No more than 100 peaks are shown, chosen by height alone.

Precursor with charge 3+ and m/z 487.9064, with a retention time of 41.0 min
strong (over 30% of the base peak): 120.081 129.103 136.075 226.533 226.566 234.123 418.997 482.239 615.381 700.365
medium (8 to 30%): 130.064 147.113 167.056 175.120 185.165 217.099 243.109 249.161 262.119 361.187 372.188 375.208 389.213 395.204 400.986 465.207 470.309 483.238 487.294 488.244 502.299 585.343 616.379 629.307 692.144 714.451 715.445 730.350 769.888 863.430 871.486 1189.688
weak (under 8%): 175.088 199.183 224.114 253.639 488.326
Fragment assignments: 120.081 imm F | 136.075 imm Y | 175.120 y(1) | 375.208 b(3) | 395.204 y(3) | 465.207 y(4)-NH3 | 482.239 y(4) | 483.238 y(4) iso1 | 629.307 y(5) | 730.350 y(6)
Candidate: M[Oxidation]KVEIDTFSGYR (99%)
Modified residues: oxidation on M1; Calculated monoisotopic mass: 1460.6970 Da; Matched intensity: 31%; Bonds covered: 6 of 11; Stretches of unproven order: M1-V3, E4-D6, G10-Y11
Apparently also in the isolation window: NFVIINQK, 2+, precursor 488.28. Ions: 147.113 y(1) | 262.119 b(2) | 361.187 b(3) | 389.213 y(3) | 502.299 y(4) | 615.381 y(5) | 714.451 y(6)

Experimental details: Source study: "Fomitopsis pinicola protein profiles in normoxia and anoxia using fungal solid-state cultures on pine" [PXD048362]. Sampled organism(s): Fomitopsis pinicola. The proteins were cleaved with trypsin. For these measurements the instrument was Orbitrap Exploris 480.